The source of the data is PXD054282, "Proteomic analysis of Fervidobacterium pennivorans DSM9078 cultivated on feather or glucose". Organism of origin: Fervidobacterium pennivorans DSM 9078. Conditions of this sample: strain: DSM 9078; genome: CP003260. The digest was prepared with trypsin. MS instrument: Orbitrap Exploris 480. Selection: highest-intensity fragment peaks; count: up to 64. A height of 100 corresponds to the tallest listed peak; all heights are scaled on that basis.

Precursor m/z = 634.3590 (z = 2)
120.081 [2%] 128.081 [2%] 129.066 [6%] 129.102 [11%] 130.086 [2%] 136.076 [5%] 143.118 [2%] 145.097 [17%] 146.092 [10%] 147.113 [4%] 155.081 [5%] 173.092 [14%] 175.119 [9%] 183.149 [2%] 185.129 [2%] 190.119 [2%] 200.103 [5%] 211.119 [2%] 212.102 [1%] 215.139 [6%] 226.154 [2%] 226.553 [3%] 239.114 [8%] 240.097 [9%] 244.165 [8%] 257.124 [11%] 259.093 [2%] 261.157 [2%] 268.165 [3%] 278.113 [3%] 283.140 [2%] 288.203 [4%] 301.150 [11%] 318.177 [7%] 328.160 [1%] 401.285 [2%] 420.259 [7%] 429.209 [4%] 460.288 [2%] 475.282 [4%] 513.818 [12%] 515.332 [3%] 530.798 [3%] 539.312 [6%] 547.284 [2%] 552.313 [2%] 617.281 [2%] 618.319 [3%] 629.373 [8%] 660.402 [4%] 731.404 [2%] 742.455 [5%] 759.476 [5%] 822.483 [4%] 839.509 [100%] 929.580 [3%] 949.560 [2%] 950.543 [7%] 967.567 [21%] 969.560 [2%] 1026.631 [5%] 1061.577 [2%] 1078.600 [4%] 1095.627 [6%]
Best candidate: TAQQPLNNIIR (0.99)
Mods: none; Theoretical neutral mass: 1266.7044 Da; Share of listed intensity explained: 61%; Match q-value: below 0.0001; Neutral mass: 1266.703 Da; Peptide ends: one end was not made by the enzyme
Matched peaks: 145.097 (a2) | 155.081 (b2-H2O) | 173.092 (b2) | 175.119 (y1) | 200.103 (internal AQ) | 257.124 (internal QQ) | 283.140 (b3-H2O) | 288.203 (y2) | 301.150 (b3) | 328.160 (internal AQQ) | 401.285 (y3) | 420.259 (y7++) | 429.209 (b4) | 515.332 (y4) | 552.313 (internal PLNNI) | 629.373 (y5) | 742.455 (y6) | 822.483 (y7-NH3) | 839.509 (y7) | 950.543 (y8-NH3) | 967.567 (y8) | 1078.600 (y9-NH3) | 1095.627 (y9)